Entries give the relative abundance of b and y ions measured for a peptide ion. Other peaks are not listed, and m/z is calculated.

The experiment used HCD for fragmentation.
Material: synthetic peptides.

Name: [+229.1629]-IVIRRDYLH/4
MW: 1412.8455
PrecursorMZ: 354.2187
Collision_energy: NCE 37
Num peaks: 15
156.077 100 y1
269.161 7 y2
289.875 15 b5^3+
328.217 65 b6^3+
343.254 57 b1
356.258 3 b4^2+
357.873 2 y8^3+
382.571 4 b7^3+
432.224 2 y3
434.308 2 b5^2+
442.323 25 b2
536.307 4 y8^2+
555.407 4 b3
573.353 2 b7^2+
711.508 1 b4

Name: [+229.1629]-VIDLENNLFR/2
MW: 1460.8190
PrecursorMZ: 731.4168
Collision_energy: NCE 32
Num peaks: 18
175.119 44 y1
322.187 7 y2
329.239 69 b1
435.271 5 y3
442.323 27 b2
549.314 5 y4
557.350 100 b3
663.357 32 y5
670.434 21 b4
792.400 10 y6
799.476 35 b5
905.484 91 y7
913.519 17 b6
1020.511 30 y8
1027.562 28 b7
1133.595 60 y9
1140.646 19 b8
1287.715 16 b9

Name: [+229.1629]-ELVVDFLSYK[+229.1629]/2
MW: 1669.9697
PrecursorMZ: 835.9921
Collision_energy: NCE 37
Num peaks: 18
359.213 91 b1
376.276 54 y1
472.297 100 b2
539.339 38 y2
571.365 95 b3
626.371 62 y3
670.434 36 b4
739.455 26 y4
785.461 97 b5
886.524 52 y5
932.529 32 b6
1001.551 34 y6
1045.613 21 b7
1100.619 32 y7
1132.645 10 b8
1199.687 15 y8
1295.708 2 b9
1312.771 13 y9

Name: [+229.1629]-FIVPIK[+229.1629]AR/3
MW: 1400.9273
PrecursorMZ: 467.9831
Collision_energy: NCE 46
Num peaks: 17
175.119 47 y1
246.156 9 y2
302.211 1 y3^2+
377.239 100 b1
407.279 17 y5^2+
456.813 5 y6^2+
490.323 84 b2
513.355 2 y7^2+
578.897 1 b6^2+
589.391 46 b3
603.414 4 y3
686.444 2 b4
716.498 3 y4
799.528 3 b5
813.551 41 y5
912.619 10 y6
1025.703 5 y7

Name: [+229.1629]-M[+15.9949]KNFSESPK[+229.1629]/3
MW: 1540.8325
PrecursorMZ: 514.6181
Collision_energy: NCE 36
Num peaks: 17
237.168 31 y2^2+
253.154 3 b2^2+
280.684 5 y3^2+
310.175 35 b3^2+
376.276 47 y1
383.710 8 b4^2+
427.226 4 b5^2+
473.328 100 y2
505.301 34 b2
560.361 38 y3
619.344 16 b3
689.403 29 y4
766.412 2 b4
776.435 32 y5
853.444 2 b5
923.504 5 y6
982.487 2 b6